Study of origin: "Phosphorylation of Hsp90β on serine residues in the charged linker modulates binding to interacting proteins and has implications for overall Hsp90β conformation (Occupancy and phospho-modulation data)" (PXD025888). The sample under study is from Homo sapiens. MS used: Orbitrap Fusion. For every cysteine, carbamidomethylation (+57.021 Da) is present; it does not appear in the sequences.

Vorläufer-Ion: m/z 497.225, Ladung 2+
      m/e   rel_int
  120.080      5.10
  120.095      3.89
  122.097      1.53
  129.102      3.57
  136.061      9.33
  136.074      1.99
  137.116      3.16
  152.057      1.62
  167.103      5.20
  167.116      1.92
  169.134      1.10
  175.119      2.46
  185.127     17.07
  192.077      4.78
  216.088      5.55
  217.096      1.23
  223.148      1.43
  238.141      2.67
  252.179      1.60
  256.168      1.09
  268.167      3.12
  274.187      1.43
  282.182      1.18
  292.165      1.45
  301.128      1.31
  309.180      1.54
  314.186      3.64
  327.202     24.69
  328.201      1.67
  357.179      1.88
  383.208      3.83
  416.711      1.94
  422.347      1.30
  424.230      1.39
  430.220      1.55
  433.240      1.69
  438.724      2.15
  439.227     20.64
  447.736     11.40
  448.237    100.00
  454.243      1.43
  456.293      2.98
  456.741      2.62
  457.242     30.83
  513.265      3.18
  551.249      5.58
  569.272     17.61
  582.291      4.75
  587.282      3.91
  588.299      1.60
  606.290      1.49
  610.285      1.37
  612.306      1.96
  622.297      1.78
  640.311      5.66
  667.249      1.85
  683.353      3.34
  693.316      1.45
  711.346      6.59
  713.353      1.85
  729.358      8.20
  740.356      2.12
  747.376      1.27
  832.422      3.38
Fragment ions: y(1) = 185.127 | y(2) = 256.168 | y(3) = 327.202 | y(5) = 513.265 | b(2) = 314.186 | b(5) = 667.249 | y(1)-H2O = 167.116 | y(6)-H3PO4 = 582.291 | y(7)-H3PO4 = 729.358 | b(3)-H3PO4 = 383.208 | b(4)-H3PO4 = 454.243 | b(5)-H3PO4 = 569.272 | b(6)-H3PO4 = 640.311 | b(7)-H3PO4 = 711.346 | precursor-H3PO4++ = 448.237 | imm(F) = 120.080 | y(3) iso1 = 328.201
Possible peptides:
- R[+10.0083]FS[+79.9663]ADAAR[+10.0083] (0.99)
Modifications: a heavy SILAC label on R1, phosphorylation on S3 and a heavy SILAC label on R8
Molecular formula: C25[13C]12H61N6[15N]8O15P
Share of listed intensity explained: 55%
Backbone bonds with an ion: 5 of 7
Source protein: Probable ATP-dependent RNA helicase DDX52 (DDX52, Q9Y2R4)
Residues: 20-27
Protein's organism: Homo sapiens
Observed mass: 992.435 Da
Order taken from the database: R1-F2, A4-D5